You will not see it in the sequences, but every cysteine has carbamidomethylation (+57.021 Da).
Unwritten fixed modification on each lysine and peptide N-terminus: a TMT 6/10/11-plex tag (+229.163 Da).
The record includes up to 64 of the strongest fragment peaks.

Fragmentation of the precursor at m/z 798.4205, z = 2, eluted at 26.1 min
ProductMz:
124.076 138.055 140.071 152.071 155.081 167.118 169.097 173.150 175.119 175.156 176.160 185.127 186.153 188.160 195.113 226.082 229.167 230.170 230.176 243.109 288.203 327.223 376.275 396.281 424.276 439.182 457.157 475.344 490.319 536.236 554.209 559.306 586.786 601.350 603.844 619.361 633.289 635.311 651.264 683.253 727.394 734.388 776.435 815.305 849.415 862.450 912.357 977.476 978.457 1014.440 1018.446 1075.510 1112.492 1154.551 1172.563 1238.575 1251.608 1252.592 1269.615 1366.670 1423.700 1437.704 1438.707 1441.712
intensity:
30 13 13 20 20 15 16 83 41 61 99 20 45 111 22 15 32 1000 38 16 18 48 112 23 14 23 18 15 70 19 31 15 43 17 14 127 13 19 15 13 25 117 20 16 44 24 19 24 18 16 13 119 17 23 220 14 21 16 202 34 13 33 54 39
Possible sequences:
#1 PPPPEDDENK (firm)
Theoretical neutral mass: 1594.8244 Da; Intensity explained: 69%; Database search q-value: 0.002; Source protein: S-phase kinase-associated protein 1 (SKP1, P63208); Residues: 69-78; Protein's organism: Homo sapiens; Precursor neutral mass: 1594.826 Da
Interpreted peaks: cleaved tag = 230.170; b1 = 327.223; y1 = 376.275; a2 = 396.281; b2 = 424.276; int(PPED) = 439.182; int(PEDD) = 457.157; y2 = 490.319; int(PPPED) = 536.236; int(PPEDD) = 554.209; y8++ = 586.786; y3-H2O = 601.350; y3 = 619.361; y9++ = 635.311; int(PPPEDD) = 651.264; int(PPEDDE) = 683.253; y4 = 734.388; y5 = 849.415; b6 = 862.450; b7 = 977.476; y6 = 978.457; y7 = 1075.510; y8-H2O = 1154.551; y8 = 1172.563; y9-H2O = 1251.608; y9-NH3 = 1252.592; y9 = 1269.615

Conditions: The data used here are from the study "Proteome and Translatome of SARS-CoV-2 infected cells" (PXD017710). The sample material stems from Homo sapiens. Experimental condition: run type: fraction series; material: cells; fraction: 1. Enzymatic digestion was performed using trypsin. Spectra were recorded on Q Exactive HF using HCD fragmentation.